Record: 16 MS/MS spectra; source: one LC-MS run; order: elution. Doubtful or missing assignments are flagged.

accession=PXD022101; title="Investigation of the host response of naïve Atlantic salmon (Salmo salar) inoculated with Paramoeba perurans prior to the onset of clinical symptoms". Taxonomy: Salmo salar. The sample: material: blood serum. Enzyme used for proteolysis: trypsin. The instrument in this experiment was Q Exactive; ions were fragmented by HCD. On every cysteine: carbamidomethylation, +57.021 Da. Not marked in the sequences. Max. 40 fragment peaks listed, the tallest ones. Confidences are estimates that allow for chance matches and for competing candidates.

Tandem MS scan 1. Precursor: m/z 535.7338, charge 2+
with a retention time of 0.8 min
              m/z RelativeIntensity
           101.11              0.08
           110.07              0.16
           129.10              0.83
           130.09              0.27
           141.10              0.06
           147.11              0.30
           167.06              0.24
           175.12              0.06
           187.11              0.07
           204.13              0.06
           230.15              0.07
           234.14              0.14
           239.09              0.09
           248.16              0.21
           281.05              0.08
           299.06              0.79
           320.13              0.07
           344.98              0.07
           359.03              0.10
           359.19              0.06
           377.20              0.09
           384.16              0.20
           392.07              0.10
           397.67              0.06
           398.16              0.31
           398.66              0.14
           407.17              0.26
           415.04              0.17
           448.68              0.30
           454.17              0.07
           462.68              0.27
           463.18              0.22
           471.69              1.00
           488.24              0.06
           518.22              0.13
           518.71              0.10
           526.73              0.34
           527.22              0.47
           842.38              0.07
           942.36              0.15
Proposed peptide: unidentified

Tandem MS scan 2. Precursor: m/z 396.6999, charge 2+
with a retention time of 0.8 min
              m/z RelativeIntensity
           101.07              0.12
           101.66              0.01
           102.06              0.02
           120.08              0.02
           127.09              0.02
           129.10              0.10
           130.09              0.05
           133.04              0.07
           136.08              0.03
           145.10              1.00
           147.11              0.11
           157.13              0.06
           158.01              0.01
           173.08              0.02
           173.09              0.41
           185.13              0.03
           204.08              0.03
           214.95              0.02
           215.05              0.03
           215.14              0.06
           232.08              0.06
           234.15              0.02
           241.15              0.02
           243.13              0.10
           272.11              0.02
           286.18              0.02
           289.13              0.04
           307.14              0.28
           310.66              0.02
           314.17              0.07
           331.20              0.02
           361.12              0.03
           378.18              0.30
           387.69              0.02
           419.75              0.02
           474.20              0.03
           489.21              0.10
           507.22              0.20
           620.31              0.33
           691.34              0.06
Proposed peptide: TALEACK (confidence 99%)
Theoretical neutral mass: 791.3847 Da; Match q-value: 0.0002
Fragment annotation:
145.10,a2
173.09,b2
620.31,y5
378.18,y3
307.14,y2
507.22,y4
147.11,y1
243.13,internal LE
129.10,y1-H2O
489.21,y4-H2O
314.17,internal ALE
133.04,Imm-C(cam)
232.08,internal AC
691.34,y6
215.14,internal LE-CO
157.13,internal AL-CO
130.09,y1-NH3
289.13,y2-H2O
361.12,internal EAC
474.20,internal LEAC
204.08,internal AC-CO
185.13,internal AL
286.18,b3
387.69,parent-H2O 2+
310.66,y5 2+
102.06,Imm-E

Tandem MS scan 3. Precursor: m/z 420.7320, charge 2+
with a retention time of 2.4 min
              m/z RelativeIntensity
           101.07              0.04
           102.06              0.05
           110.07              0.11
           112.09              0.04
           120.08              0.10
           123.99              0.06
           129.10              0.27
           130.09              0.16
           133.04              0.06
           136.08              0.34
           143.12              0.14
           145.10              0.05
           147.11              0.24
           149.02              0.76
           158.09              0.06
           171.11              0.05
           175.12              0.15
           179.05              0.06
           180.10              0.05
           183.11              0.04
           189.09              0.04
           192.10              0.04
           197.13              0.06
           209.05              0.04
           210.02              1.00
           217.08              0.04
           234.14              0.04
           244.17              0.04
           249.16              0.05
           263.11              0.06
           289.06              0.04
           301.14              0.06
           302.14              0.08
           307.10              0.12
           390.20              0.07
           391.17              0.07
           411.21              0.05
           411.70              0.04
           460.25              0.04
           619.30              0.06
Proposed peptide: none found

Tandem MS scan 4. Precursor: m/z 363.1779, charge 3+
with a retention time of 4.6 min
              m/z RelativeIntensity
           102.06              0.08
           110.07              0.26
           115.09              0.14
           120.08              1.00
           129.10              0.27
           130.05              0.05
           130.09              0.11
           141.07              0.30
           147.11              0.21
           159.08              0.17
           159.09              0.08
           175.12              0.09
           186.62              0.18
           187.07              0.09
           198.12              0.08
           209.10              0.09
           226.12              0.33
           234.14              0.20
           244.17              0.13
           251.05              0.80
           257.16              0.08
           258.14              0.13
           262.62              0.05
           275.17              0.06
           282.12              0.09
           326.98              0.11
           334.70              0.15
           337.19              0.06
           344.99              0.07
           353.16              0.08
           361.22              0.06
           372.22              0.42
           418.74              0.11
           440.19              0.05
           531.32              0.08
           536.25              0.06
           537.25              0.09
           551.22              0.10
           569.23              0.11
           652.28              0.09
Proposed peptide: GSHASEFPQK (confidence 99%)
Theoretical neutral mass: 1086.5094 Da; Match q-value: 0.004; Protein match: C-type lectin domain-containing protein (LOC106565579, A0A1S3LBJ3)
Fragment annotation:
120.08,Imm-F
372.22,y3
226.12,internal PQ
141.07,internal AS-H2O
129.10,y1-H2O
110.07,Imm-H
147.11,y1
186.62,y3 2+
159.08,internal AS
258.14,y2-NH3
569.23,b6
130.09,y1-NH3
551.22,b6-H2O
209.10,internal HA
282.12,b3
102.06,Imm-E
257.16,y2-H2O
353.16,b4
198.12,internal PQ-CO
275.17,y2
440.19,b5

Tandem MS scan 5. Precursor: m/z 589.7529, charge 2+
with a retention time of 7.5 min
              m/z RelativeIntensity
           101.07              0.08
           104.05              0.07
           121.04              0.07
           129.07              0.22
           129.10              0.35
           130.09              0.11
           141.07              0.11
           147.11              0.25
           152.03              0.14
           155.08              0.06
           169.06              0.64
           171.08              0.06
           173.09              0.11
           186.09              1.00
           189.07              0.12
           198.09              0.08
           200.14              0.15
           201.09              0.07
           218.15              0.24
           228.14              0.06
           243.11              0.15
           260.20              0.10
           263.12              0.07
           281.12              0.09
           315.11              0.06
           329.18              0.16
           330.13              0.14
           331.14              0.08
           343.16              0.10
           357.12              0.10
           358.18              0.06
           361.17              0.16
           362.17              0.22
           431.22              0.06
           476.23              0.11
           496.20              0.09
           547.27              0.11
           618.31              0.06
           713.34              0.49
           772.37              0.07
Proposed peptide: no peptide assigned

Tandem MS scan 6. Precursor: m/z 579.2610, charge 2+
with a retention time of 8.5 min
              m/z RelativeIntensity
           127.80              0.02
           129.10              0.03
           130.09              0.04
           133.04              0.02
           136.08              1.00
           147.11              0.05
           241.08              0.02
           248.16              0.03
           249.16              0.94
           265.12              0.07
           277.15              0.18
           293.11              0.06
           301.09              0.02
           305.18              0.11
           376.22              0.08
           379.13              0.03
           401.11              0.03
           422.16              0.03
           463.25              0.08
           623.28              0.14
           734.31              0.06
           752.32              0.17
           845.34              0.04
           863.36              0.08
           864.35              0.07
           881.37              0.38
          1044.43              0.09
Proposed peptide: LYEECSAGTK (confidence 99%)
Theoretical neutral mass: 1156.5070 Da; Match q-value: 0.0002; Protein match: Uncharacterized protein si:ch1073-126c3.2 (si:ch1073-126c3.2, A0A1S3SDM0)
Fragment annotation:
136.08,Imm-Y
249.16,a2
881.37,y8
277.15,b2
752.32,y7
623.28,y6
305.18,y3
1044.43,y9
463.25,y5
863.36,y8-H2O
376.22,y4
265.12,internal YE-CO
293.11,internal YE
734.31,y7-H2O
147.11,y1
130.09,y1-NH3
129.10,y1-H2O
248.16,y2
422.16,internal YEE
133.04,Imm-C(cam)

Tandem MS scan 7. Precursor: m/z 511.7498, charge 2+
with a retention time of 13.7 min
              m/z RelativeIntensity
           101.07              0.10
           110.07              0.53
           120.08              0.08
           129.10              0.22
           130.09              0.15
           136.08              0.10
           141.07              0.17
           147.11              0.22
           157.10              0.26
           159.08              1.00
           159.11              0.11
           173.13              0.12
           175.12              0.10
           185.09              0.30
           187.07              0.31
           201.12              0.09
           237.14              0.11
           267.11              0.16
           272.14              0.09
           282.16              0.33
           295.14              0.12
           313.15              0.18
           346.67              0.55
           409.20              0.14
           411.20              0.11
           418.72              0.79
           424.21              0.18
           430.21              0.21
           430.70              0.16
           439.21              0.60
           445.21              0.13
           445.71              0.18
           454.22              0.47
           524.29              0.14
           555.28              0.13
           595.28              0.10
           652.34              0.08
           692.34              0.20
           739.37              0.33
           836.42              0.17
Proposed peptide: no peptide assigned

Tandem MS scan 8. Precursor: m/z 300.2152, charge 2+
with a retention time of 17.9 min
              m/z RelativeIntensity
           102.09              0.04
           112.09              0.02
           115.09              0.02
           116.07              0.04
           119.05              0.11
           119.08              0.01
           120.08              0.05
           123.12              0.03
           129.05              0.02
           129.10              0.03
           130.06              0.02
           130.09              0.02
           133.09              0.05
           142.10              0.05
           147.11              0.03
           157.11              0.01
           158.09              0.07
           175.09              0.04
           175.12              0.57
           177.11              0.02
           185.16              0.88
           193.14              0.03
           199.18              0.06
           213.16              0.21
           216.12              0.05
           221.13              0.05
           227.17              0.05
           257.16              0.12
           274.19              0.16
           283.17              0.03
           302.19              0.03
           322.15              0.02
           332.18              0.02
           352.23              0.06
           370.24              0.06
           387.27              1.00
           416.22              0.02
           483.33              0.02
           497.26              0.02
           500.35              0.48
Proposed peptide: unidentified

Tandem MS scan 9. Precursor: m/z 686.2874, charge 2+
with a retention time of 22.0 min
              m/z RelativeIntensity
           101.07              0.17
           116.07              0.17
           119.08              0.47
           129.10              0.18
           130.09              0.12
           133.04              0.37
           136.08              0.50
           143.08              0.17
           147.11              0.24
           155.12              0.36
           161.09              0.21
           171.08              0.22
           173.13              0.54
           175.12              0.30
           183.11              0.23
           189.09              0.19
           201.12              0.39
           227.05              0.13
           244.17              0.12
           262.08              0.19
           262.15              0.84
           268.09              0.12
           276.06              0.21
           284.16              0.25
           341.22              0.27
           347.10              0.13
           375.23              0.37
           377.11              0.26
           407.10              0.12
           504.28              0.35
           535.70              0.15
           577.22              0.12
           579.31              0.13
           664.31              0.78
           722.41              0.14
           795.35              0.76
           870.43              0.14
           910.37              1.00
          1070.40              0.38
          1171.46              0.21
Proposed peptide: LSTCDMCEISR (confidence 99%)
Theoretical neutral mass: 1370.5629 Da; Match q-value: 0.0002
Fragment annotation:
910.37,y7
262.15,y2
664.31,y5
795.35,y6
173.13,a2
201.12,b2
1070.40,y8
133.04,Imm-C(cam)
375.23,y3
504.28,y4
175.12,y1
377.11,internal TCD
284.16,b3-H2O
183.11,b2-H2O
171.08,internal ST-H2O
1171.46,y9
276.06,internal CD
161.09,internal ST-CO
262.08,internal TC
189.09,internal ST
535.70,y8 2+
407.10,internal CDM
577.22,b5

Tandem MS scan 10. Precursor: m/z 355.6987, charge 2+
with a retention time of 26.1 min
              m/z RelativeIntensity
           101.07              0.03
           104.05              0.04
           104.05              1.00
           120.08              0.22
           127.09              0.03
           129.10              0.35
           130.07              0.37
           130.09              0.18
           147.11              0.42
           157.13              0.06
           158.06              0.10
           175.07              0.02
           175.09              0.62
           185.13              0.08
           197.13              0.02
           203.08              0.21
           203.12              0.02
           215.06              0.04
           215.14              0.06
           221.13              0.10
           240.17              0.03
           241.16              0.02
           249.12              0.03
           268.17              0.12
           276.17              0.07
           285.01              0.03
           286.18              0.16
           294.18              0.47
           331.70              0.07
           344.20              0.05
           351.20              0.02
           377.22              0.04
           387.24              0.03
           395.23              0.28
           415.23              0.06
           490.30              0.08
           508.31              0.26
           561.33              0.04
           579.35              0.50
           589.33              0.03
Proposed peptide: unassigned

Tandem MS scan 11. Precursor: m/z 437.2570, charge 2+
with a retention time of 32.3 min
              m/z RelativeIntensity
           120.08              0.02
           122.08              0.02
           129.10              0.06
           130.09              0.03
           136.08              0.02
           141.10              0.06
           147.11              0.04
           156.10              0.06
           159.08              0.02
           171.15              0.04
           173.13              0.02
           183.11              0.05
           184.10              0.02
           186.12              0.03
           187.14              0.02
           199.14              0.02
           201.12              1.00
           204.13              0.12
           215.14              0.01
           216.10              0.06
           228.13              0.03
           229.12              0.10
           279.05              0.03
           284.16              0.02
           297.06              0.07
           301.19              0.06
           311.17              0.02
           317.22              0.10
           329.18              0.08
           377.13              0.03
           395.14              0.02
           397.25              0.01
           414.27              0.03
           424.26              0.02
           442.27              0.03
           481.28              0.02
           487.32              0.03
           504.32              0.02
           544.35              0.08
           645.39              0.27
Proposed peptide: DITGGLLGK (confidence 90%)
Theoretical neutral mass: 872.4967 Da; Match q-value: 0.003; Protein match: Sushi domain-containing protein 2 (LOC106568204, A0A1S3LTC3)
Fragment annotation:
201.12,a2
645.39,y7
204.13,y2
229.12,b2
317.22,y3
544.35,y6
329.18,internal ITGG
129.10,y1-H2O
216.10,internal TGG
147.11,y1
228.13,internal GGL
186.12,y2-H2O
130.09,y1-NH3
487.32,y5
187.14,internal IT-CO
159.08,internal TG
215.14,internal IT

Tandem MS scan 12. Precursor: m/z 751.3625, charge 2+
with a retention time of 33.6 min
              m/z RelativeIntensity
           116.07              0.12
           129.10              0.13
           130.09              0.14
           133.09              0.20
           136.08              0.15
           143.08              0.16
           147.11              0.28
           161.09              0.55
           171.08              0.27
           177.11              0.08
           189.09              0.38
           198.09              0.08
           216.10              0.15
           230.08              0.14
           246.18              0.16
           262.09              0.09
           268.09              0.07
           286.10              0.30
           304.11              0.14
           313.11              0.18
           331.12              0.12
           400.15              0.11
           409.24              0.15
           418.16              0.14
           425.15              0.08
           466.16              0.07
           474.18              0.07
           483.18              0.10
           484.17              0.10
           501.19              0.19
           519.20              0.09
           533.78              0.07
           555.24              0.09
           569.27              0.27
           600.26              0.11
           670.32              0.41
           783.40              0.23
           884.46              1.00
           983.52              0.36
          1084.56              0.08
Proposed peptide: no peptide assigned

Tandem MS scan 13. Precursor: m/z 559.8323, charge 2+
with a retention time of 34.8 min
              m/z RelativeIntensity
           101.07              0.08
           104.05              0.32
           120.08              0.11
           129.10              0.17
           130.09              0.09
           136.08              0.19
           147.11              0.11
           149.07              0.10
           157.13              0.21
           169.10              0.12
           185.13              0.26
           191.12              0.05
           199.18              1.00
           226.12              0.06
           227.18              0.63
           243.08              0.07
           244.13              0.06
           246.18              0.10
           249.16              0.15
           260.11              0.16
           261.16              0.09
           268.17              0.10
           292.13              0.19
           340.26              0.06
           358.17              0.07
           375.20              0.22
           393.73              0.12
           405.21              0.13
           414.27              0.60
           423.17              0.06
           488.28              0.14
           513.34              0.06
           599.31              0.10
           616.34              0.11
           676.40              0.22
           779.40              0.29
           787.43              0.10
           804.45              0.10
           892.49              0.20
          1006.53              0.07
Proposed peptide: no reliable match

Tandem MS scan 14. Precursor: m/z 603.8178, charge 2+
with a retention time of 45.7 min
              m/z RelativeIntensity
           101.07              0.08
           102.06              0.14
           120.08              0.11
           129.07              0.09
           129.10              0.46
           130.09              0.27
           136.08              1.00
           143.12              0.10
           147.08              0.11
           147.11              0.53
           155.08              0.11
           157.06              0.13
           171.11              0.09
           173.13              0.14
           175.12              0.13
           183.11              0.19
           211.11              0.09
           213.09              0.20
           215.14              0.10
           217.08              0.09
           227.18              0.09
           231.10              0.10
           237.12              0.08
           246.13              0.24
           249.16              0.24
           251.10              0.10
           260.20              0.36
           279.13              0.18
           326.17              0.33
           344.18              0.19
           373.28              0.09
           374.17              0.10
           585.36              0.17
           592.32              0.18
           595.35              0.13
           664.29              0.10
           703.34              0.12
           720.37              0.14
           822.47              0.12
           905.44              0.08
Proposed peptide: (pyro)-QVSSGGLATYLK (confidence 90%)
Theoretical neutral mass: 1205.6292 Da; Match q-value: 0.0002; Protein match: Complement C1q subcomponent subunit C (c1qc, A0ABM3CI90)
Fragment annotation:
136.08,Imm-Y
147.11,y1
129.10,y1-H2O
260.20,y2
130.09,y1-NH3
183.11,a2
595.35,y5
822.47,y8
211.11,b2
101.07,Imm-Q

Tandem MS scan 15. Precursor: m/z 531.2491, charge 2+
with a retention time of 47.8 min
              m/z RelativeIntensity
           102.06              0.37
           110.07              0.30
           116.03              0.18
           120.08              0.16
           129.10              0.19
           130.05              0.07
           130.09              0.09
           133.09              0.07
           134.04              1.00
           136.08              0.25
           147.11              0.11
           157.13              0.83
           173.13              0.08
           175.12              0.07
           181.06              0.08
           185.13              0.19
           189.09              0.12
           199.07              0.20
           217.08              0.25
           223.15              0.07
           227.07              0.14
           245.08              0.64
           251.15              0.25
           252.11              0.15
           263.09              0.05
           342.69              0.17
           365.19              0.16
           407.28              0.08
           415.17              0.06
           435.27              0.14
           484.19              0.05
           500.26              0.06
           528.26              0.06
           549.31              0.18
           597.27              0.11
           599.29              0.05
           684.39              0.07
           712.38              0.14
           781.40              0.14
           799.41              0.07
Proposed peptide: no confident match

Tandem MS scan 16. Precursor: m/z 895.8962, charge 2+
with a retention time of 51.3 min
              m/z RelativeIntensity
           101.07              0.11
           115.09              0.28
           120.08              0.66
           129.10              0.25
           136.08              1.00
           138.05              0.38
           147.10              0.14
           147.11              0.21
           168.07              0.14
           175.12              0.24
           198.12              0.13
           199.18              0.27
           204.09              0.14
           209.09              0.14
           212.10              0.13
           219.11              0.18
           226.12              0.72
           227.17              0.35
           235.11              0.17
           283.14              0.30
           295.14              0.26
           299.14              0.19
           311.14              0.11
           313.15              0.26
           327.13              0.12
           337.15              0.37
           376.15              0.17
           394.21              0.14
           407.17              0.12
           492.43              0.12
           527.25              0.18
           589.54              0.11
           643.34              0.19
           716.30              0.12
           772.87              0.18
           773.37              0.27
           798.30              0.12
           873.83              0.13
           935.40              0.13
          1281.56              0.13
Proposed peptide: unknown